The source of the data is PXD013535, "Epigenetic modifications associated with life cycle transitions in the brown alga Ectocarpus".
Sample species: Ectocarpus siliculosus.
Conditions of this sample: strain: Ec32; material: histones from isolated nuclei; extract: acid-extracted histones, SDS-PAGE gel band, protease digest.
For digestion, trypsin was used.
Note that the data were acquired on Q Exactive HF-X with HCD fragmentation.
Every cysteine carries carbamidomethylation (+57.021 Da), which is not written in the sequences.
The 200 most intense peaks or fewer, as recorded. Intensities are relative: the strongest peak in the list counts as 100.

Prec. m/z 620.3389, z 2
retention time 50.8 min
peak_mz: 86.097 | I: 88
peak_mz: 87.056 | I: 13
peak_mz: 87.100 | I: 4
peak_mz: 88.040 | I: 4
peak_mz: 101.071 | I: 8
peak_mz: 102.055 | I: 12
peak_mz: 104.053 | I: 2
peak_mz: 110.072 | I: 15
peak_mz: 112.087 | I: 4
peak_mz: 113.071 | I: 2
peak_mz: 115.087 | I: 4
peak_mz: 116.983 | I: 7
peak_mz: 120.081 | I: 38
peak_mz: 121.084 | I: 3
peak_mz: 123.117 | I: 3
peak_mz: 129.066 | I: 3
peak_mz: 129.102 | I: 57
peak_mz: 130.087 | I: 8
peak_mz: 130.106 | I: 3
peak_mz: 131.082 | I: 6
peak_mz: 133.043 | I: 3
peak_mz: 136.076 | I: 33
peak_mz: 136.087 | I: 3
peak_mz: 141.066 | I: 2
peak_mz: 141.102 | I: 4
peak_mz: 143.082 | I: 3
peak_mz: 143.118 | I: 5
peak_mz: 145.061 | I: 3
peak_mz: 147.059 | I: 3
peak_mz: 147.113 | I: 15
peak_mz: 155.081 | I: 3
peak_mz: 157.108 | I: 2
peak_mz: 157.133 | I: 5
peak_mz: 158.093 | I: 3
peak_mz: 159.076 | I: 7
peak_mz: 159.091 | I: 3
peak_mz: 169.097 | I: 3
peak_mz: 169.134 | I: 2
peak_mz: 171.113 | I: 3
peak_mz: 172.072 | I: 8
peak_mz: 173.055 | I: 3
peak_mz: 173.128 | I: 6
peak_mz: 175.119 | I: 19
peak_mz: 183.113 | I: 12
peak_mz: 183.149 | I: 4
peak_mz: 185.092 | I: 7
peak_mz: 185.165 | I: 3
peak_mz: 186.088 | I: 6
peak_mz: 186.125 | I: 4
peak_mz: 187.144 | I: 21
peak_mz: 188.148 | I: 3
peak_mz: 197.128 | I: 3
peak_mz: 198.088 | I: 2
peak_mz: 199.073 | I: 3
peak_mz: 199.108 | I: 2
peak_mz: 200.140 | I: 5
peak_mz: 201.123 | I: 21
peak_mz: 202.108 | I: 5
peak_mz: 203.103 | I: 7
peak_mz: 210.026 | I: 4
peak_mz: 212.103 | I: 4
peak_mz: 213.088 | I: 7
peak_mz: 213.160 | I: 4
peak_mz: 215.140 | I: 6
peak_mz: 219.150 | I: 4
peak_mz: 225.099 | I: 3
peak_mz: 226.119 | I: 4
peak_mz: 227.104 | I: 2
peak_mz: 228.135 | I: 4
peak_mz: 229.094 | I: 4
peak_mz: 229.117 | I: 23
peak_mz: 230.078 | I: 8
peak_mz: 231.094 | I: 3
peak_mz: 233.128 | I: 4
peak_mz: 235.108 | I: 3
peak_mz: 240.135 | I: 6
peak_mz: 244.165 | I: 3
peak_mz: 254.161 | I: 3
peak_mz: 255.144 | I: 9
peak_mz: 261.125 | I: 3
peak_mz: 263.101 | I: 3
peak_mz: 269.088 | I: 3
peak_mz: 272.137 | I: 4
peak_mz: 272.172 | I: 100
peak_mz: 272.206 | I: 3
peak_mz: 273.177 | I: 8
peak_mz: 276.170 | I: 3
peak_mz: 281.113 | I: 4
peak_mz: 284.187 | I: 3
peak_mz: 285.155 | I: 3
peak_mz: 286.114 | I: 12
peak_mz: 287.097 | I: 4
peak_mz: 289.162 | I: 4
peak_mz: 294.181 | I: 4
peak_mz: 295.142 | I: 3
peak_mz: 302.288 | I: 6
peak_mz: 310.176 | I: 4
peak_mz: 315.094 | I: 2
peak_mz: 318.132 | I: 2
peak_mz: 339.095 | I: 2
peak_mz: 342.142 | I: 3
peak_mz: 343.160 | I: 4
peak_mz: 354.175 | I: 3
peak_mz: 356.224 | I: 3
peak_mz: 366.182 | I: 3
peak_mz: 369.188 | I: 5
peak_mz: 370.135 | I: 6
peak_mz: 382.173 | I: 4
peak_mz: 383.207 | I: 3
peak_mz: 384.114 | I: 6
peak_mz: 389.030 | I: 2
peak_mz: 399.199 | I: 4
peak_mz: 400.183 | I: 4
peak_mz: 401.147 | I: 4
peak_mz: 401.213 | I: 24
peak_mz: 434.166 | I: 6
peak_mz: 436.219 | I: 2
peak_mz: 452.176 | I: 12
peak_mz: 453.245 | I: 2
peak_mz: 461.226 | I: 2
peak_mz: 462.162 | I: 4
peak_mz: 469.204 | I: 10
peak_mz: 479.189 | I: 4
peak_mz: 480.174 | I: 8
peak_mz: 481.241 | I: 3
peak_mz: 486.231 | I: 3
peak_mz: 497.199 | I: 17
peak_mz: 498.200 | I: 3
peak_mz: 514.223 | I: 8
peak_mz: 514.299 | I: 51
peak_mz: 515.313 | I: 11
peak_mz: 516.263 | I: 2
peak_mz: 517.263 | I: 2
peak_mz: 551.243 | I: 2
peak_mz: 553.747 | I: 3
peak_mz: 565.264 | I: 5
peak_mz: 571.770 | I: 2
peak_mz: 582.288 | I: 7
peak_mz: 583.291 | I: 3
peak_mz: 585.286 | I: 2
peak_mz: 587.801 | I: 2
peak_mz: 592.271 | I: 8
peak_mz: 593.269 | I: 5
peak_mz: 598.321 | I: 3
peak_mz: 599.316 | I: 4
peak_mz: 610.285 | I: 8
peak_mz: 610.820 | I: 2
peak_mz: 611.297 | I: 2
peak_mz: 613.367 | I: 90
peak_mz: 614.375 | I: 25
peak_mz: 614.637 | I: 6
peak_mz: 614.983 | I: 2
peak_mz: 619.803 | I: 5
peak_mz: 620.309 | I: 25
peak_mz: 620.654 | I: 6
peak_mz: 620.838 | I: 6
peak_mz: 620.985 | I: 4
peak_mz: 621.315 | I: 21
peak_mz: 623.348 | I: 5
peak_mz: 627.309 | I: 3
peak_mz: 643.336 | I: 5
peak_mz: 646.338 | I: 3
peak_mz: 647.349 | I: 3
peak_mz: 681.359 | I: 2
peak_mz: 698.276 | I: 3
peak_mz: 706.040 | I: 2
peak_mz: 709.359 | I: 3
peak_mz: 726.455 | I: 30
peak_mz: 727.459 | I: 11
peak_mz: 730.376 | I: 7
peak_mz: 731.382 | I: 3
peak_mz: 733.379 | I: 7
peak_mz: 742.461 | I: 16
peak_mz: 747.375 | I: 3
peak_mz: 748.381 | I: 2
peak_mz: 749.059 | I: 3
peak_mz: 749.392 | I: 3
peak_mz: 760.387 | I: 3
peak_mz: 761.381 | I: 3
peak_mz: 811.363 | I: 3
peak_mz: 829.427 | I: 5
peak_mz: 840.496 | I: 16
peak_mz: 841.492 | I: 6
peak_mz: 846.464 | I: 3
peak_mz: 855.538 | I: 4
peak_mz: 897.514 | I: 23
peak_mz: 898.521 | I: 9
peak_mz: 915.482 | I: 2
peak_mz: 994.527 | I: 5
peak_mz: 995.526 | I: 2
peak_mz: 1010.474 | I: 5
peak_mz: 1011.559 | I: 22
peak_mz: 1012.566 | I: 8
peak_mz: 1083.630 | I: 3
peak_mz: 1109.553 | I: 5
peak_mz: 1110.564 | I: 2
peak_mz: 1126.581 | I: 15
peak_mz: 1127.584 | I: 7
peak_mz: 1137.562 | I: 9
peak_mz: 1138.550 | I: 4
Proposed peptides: {"LDNGNIVLEPR": "confident, 99%"}
Elemental formula: C53H90N16O18
Calculated monoisotopic mass: 1238.6619 Da
Mass error: +1.1 ppm
Bonds covered: 10 of 10
From protein: Uncharacterized protein (Esi_0019_0152, D8LHB2)
Location: 358-368
What each peak is: immonium L/I = 86.10, immonium N = 87.06, immonium L/I iso1 = 87.10, immonium D = 88.04, immonium E = 102.06, immonium R-NH3 = 112.09, y1-H2O+ = 157.11, y1-NH3+ = 158.09, int NG = 172.07, y1+ = 175.12, int IV-CO = 185.17, int EP-CO = 199.11, int NI-CO = 200.14, a2+ = 201.12, int IV = 213.16, int EP = 227.10, int NI = 228.14, b2+ = 229.12, int DN = 230.08, y2-H2O+ = 254.16, y2-NH3+ = 255.14, y2+ = 272.17, y2+ iso1 = 273.18, int GNI = 285.16, int NGN = 286.11, int DNG = 287.10, b3+ = 343.16, b4-H2O+ = 382.17, y3-H2O+ = 383.21, int NGNI = 399.20, b4+ = 400.18, y3+ = 401.21, a5+ = 486.23, b5-NH3+ = 497.20, b5-NH3+ iso1 = 498.20, b5+ = 514.22, y4+ = 514.30, a6+ = 599.32, b6-NH3+ = 610.29, y5+ = 613.37, y5+ iso1 = 614.38, b6+ = 627.31, b7-NH3+ = 709.36, y6+ = 726.46, y6+ iso1 = 727.46, y7+ = 840.50, y8+ = 897.51, y8+ iso1 = 898.52, y9-NH3+ = 994.53, y9-NH3+ iso1 = 995.53, y9+ = 1011.56, y9+ iso1 = 1012.57, y10-NH3+ = 1109.55, y10-NH3+ iso1 = 1110.56, y10+ = 1126.58, y10+ iso1 = 1127.58